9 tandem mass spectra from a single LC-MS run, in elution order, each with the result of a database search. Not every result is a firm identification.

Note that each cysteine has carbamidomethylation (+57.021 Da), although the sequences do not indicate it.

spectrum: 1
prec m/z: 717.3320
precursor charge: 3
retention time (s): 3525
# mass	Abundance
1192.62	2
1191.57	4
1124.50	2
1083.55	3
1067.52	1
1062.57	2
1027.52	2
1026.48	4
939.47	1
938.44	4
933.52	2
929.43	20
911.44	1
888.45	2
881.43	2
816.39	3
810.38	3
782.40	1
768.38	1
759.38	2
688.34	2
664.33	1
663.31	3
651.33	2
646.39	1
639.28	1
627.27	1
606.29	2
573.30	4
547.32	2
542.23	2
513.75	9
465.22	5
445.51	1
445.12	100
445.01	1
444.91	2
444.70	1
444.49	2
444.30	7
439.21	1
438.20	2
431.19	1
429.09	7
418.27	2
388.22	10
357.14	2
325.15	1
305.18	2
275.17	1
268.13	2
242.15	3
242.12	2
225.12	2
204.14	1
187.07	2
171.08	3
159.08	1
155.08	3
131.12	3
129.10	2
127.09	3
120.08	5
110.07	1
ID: NCPSPVLIDCPHPNCNKK
Probability: 60%
Lower-ranked matches: none in contention
Ion assignments:
H immonium 110.07
y1-H2O 129.10
y5 663.31
b7 768.38
b8 881.43
y16-H2O^2+ 929.43
b16^2+ 938.44

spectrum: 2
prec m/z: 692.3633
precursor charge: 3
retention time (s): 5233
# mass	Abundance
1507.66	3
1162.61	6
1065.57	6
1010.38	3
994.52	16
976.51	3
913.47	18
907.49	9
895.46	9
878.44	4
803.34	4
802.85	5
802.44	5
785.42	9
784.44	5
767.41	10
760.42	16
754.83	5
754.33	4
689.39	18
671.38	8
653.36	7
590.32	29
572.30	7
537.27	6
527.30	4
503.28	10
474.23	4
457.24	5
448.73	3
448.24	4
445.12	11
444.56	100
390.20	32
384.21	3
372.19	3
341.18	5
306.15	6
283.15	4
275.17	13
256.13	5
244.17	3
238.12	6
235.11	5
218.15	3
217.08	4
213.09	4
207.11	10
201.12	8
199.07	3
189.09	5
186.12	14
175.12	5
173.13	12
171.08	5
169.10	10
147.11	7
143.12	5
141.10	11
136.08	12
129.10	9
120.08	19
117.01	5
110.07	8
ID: PAGGRAGSLKDPDVAELFFK
Probability: 90%
Lower-ranked matches: none in contention
Ion assignments:
F immonium 120.08
y1-H2O 129.10
a2 141.10
y1 147.11
b2 169.10
b4 283.15
b9^2+ 384.21
b9 767.41
y9 1065.57
y10-H2O 1162.61

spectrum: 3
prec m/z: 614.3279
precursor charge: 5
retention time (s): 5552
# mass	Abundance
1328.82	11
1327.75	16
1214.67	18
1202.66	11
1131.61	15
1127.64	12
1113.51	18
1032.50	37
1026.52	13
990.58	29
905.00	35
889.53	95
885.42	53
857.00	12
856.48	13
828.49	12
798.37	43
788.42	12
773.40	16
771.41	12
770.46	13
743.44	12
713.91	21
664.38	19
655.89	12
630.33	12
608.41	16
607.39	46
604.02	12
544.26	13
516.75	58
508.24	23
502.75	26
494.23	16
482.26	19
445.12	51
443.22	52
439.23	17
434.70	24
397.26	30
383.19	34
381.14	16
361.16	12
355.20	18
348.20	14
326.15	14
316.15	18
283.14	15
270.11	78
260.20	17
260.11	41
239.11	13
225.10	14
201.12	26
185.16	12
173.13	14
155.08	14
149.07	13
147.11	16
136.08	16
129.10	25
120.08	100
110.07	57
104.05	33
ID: MQTKPNANFVQPGDLVLSHTPGQPLHIK
Probability: 99%
Lower-ranked matches: none in contention
Ion assignments:
M immonium 104.05
H immonium 110.07
F immonium 120.08
y1-H2O 129.10
y1 147.11
internal PG 155.08
internal LS-CO 173.13
internal LS 201.12
internal SH 225.10
internal HT 239.11
b2 260.11
y2 260.20
internal PGD 270.11
internal PNA 283.14
internal SHT 326.15
internal PLH 348.20
b3 361.16
internal PGDL 383.19
y3 397.26
b8-NH3^2+ 434.70
internal LSHT 439.23
b8^2+ 443.22
internal PGDLV 482.26
b9-NH3^2+ 508.24
b9^2+ 516.75
internal PNANF 544.26
y5 607.39
y5 13C 608.41
internal PGQPLH 630.33
y12^2+ 664.38
y13^2+ 713.91
y14^2+ 770.46
y16^2+ 856.48
b8 885.42
y8 889.53
y17^2+ 905.00
y9 990.58
b9 1032.50
y10 1127.64
y11 1214.67
y12 1327.75

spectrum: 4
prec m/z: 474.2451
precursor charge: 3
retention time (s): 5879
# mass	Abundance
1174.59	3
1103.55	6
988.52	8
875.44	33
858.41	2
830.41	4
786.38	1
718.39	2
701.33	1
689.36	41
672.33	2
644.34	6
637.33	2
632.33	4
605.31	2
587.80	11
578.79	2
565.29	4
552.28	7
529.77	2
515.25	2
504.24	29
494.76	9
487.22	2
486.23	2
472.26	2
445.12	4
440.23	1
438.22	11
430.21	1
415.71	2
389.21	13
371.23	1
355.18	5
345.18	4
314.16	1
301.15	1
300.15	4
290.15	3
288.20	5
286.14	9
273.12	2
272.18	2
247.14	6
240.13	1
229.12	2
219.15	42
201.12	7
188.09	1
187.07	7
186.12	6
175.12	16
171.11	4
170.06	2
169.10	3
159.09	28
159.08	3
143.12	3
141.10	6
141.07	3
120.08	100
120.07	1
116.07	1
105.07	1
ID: KSTNNRASSASAAR
Probability: 60%
Lower-ranked matches: none in contention
Ion assignments:
b3^2+ 159.09
y1 175.12
b3-NH3 300.15
b8^2+ 430.21

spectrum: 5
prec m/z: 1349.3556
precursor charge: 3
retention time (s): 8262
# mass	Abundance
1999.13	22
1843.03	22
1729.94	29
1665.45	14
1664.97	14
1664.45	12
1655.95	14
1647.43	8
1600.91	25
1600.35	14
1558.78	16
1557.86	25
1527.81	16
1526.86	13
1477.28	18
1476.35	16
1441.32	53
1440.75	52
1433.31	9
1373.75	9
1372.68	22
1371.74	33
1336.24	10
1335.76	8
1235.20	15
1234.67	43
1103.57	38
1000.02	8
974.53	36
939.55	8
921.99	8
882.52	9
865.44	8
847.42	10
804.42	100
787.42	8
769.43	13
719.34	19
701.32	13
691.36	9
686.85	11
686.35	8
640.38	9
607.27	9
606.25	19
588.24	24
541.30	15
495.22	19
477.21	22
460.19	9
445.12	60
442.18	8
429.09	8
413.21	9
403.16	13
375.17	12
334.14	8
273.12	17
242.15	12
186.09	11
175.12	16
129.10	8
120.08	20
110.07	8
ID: EGFSGQIQFTAPLSDKVELGVIGDSVHMEGLPGSSTSIR
Probability: 90%
Lower-ranked matches: none in contention
Ion assignments:
H immonium 110.07
F immonium 120.08
y1 175.12
internal GQ 186.09
internal QI 242.15
internal SGQ 273.12
b3 334.14
b4-H2O 403.16
internal PLSD 413.21
b5-H2O 460.19
internal PLSDK 541.30
b6-H2O 588.24
b6 606.25
internal PLSDKV 640.38
y13^2+ 686.35
y13^2+ 13C 686.85
a7 691.36
b7-H2O 701.32
b7 719.34
y8-NH3 787.42
y8 804.42
b8 847.42
y17^2+ 865.44
y18^2+ 921.99
y10 974.53
y20^2+ 1000.02
y11 1103.57
y24^2+ 1234.67
y13 1371.74
y28^2+ 1440.75
y30^2+ 1526.86
b29-H2O^2+ 1527.81
y31^2+ 1600.35

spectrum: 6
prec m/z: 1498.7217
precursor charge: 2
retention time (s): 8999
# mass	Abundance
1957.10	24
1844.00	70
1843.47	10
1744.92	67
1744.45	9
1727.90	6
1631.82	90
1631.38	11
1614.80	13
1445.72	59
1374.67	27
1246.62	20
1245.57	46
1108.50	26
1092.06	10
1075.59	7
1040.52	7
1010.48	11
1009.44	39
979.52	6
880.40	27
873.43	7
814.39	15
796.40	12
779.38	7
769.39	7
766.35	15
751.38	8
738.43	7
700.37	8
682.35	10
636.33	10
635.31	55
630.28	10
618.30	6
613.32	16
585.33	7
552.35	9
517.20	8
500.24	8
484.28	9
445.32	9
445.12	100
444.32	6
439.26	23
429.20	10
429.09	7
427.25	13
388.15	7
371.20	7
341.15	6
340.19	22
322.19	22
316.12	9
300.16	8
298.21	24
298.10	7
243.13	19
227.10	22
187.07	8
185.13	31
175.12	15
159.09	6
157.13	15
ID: ALLEGESNPEIVIWAEHVENMPSEFR
Probability: 99%
Lower-ranked matches: none in contention
Ion assignments:
a2 157.13
W immonium 159.09
y1 175.12
b2 185.13
internal EGE-H2O 298.10
b3 298.21
internal LEG 300.16
internal EGE 316.12
y2 322.19
internal PEI 340.19
internal NPE 341.15
internal GESN 388.15
b4 427.25
internal LEGE 429.20
internal PEIV 439.26
b5 484.28
a6 585.33
b6 613.32
y5 635.31
y6 766.35
b8 814.39
y7 880.40
y8 1009.44
y9 1108.50
y10 1245.57

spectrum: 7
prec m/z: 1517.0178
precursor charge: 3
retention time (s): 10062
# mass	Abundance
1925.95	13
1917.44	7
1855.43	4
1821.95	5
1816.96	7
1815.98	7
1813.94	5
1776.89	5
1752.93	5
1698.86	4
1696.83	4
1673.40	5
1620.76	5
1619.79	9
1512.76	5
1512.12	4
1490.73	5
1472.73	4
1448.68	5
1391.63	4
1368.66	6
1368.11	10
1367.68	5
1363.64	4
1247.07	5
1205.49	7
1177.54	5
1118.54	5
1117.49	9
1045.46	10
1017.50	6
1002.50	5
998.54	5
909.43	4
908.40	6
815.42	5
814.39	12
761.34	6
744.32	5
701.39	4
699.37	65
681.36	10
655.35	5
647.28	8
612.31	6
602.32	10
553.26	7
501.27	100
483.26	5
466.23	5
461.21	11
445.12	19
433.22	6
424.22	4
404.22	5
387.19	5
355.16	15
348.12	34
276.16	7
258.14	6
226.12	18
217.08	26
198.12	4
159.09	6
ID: SEMIWNFHCWVESWMTRPDLQPGYEGWQALDPTPQEK
Probability: 90%
Lower-ranked matches: none in contention
Ion assignments:
W immonium 159.09
internal QP-CO 198.12
b2 217.08
internal QP 226.12
y2-H2O 258.14
y2 276.16
b3 348.12
internal PQE 355.16
y3-NH3 387.19
y3 404.22
internal PTPQ 424.22
a4 433.22
b4 461.21
y4-H2O 483.26
y4 501.27
internal PTPQE 553.26
y5 602.32
b5 647.28
y6-H2O 681.36
y6 699.37
b6 761.34
y7 814.39
b7 908.40
b8 1045.46
b9 1205.49

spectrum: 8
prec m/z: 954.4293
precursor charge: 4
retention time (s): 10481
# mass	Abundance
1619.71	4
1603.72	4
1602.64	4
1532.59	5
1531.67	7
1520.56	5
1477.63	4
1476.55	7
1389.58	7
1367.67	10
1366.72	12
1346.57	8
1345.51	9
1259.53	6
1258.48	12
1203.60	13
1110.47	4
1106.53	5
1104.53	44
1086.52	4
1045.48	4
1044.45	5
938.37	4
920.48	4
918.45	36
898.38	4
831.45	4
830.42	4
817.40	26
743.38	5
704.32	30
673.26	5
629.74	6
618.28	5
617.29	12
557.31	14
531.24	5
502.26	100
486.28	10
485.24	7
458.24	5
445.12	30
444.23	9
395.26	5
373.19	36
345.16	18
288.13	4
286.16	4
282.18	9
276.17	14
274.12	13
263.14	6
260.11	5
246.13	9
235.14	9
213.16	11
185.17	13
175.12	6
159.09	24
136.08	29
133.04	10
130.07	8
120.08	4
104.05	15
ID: IVCLAWSPDNEHFASGGMDMMVYVWTLSDPETR
Probability: 99%
Lower-ranked matches: none in contention
Ion assignments:
M immonium 104.05
F immonium 120.08
C(cam) immonium 133.04
Y immonium 136.08
W immonium 159.09
y1 175.12
a2 185.17
b2 213.16
internal VY-CO 235.14
internal CL-CO 246.13
internal VC 260.11
internal VY 263.14
internal CL 274.12
y2 276.17
internal VW 286.16
internal WT 288.13
internal CLA 345.16
b3 373.19
internal VCLA 444.23
internal LAWS 458.24
y4-NH3 485.24
b4 486.28
y4 502.26
internal CLAW 531.24
b5 557.31
y5 617.29
y6 704.32
b6 743.38
y7 817.40
b7 830.42
y8 918.45
b19^2+ 1044.45
y9-H2O 1086.52
y9 1104.53
y10 1203.60

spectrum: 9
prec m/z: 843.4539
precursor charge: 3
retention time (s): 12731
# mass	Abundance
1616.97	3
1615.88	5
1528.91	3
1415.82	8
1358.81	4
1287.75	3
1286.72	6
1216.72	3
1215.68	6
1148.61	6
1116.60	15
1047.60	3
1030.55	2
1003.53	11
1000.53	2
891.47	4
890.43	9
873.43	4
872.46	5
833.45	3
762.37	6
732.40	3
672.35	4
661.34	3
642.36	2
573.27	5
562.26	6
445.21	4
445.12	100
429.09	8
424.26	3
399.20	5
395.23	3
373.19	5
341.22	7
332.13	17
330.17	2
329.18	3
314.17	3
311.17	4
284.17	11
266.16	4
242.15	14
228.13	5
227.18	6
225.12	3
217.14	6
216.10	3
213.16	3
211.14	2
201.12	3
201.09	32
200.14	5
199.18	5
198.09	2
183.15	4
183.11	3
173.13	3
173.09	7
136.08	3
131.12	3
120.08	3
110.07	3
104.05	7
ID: RSTSVNLNQASGAVGSAKSLPEINK
Probability: 60%
Lower-ranked matches: none in contention
Ion assignments:
b3^2+ 173.09
b6-H2O^2+ 314.17
b8 872.46
b9 1000.53

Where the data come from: Sample origin: Homo sapiens. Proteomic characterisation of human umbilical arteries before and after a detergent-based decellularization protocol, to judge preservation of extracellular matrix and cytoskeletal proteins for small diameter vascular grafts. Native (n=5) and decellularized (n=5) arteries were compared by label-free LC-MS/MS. Sample details: material: umbilical artery; treatment: decellularized (CHAPS then SDS detergent). Protease used: trypsin. The instrument was LTQ, and the fragmentation method was HCD.